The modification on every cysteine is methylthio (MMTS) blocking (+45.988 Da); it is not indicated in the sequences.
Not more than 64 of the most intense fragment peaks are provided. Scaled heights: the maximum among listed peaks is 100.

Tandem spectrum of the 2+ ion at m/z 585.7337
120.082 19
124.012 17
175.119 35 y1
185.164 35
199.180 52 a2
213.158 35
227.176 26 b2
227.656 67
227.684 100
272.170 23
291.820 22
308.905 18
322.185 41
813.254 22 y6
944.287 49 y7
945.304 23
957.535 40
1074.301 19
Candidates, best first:
1. IIMCPQCDR (high)
Chemical formula: C45H79N13O13S5; Bonds covered: 3 of 8; Protein's organism: Homo sapiens; Neutral mass: 1169.453 Da

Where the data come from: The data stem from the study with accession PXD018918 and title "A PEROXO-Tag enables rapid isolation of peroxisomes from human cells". Sample source (organism): Homo sapiens. S-Trap digestion with trypsin; pooled whole-cell or IP peptides fractionated by basic reversed-phase HPLC; nano-LC on C18 with Q Exactive HF-X, top-20 data-dependent acquisition for spectral libraries. Sample conditions: strain: HEK293T; material: whole-cell lysate; extract: none (whole-cell digest); pool: Control-PEROXO and HA-PEROXO cells combined, high pH fractionated. Digestion enzyme: trypsin. The experiment used Q Exactive HF-X as its mass spectrometer.